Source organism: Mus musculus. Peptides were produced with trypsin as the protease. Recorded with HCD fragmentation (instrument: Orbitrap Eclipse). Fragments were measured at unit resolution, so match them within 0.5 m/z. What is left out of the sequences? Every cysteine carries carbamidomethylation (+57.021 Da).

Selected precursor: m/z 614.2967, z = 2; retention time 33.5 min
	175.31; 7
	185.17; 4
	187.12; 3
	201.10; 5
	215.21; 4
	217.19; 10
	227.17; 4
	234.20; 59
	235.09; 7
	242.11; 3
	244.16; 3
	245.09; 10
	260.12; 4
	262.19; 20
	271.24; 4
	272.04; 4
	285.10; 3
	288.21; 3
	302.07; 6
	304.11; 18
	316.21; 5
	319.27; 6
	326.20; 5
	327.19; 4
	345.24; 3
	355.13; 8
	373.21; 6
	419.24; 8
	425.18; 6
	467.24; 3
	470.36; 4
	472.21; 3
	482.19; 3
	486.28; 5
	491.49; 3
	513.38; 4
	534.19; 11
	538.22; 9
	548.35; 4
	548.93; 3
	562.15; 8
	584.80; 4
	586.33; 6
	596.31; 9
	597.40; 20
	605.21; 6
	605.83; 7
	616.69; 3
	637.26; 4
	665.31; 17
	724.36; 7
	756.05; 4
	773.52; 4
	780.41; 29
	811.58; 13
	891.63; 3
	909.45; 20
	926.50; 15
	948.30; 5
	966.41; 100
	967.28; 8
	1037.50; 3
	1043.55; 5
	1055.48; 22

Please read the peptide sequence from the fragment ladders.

The uncharged mass of the precursor at m/z 614.2967 (2+) is 1226.579 Da.

The y series is read from the C-terminus and starts from water plus a proton (19.018):
y2 262.19: +243.17 = perhaps D + K/Q, or E + N, or G + W, or R + S (order unknown)
y3 425.18: +162.99 = Y
y4 538.22: +113.04 = L/I
y5 637.26: +99.04 = V
y6 724.36: +87.10 = S
y7 811.58: +87.22 = S
y8 926.50: +114.92 = D
y9 1055.48: +128.98 = E
Remainder from the last y ion to MH+: 172.11 = perhaps A + T, or D + G (order unknown)

b series, reading in from the N-terminus, initial value a proton (1.007):
b ion 302.07: +301.06 = perhaps D + W (order unknown)
b ion 966.41: +664.34 = an open gap
(MH+ - H2O) less the final b ion: 243.17 = perhaps D + K/Q, or E + N, or G + W, or R + S (order unknown)

Reading, N- to C-terminus: [172.11]EDSSVLY[243.17] (unresolved stretches are given as masses). Any L could be I.

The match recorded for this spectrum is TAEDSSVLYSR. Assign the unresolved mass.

172.11: TA, 172.085 by calculation
243.17: SR, 243.133 by calculation
The whole peptide comes to 1226.578 Da, against 1226.579 measured.

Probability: 99%
Ions assigned: 244.16 [y2-H2O], 245.09 [y2-NH3], 262.19 [y2], 302.07 [b3], 425.18 [y3], 486.28 [b5-H2O], 538.22 [y4], 637.26 [y5], 724.36 [y6], 811.58 [y7], 909.45 [y8-NH3], 926.50 [y8], 966.41 [b9], 967.28 [b9 isotope], 1037.50 [y9-H2O], 1055.48 [y9]